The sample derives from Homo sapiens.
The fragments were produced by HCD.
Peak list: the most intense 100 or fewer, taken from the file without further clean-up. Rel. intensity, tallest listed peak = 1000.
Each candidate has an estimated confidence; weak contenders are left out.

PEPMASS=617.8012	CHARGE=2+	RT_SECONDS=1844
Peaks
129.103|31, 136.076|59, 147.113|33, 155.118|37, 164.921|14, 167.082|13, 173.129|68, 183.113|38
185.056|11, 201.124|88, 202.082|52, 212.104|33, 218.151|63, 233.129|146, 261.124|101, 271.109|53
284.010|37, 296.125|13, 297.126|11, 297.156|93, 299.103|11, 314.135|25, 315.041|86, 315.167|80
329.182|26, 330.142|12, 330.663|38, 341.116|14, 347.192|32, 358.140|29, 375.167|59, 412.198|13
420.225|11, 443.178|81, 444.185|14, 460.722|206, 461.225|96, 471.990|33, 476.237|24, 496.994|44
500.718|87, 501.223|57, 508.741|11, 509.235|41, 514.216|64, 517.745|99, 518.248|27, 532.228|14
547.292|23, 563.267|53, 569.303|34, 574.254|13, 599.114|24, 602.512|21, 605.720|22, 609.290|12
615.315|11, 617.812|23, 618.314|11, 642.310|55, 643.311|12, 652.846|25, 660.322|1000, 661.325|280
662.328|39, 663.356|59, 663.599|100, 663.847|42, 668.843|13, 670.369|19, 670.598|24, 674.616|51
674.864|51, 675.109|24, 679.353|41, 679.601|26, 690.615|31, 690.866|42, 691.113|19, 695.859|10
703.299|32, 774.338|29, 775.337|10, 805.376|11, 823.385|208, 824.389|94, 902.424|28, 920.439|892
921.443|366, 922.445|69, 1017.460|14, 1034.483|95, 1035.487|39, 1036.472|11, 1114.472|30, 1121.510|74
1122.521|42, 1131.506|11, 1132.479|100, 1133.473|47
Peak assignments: 147.11 y1+; 218.15 y2+; 347.19 y3+; 476.24 y4+; 563.27 y5+; 660.32 y6+; 330.66 y6++; 823.39 y7+; 412.20 y7++; 920.44 y8+; 460.72 y8++; 1034.48 y9+; 517.75 y9++; 1121.51 y10+; 201.12 b2+; 315.17 b3+; 1017.46 b9+; 129.10 y1-H2O+; 329.18 y3-H2O+; 642.31 y6-H2O+; 805.38 y7-H2O+; 902.42 y8-H2O+; 508.74 y9-H2O++; 509.24 y9-NH3++; 183.11 b2-H2O+; 297.16 b3-H2O+; 173.13 a2+; 609.29 precursor-NH3++; 202.08 internal SN; 212.10 internal NP; 233.13 internal PY-CO; 261.12 internal PY; 296.13 internal PSE-H2O; 314.14 internal PSE; 375.17 internal NPY; 443.18 internal PSEE; 514.22 internal PSEEA; 574.25 internal PYPSE; 703.30 internal PYPSEE; 136.08 imm. Y; 444.19 internal PSEE M+1; 461.23 y8++ M+1; 518.25 y9++ M+1; 643.31 y6-H2O+ M+1; 661.33 y6+ M+1; 662.33 y6+ M+2; 824.39 y7+ M+1; 921.44 y8+ M+1; 922.45 y8+ M+2; 1035.49 y9+ M+1; 1122.52 y10+ M+1
Shortlist: {"LSNPYPSEEAK": "99%"}
Modifications: none
Molecular formula: C54H83N13O20
Theoretical neutral mass: 1233.5877 Da
Share of listed intensity explained: 77%
Backbone bonds with an ion: 10 of 10
Order taken from the database: none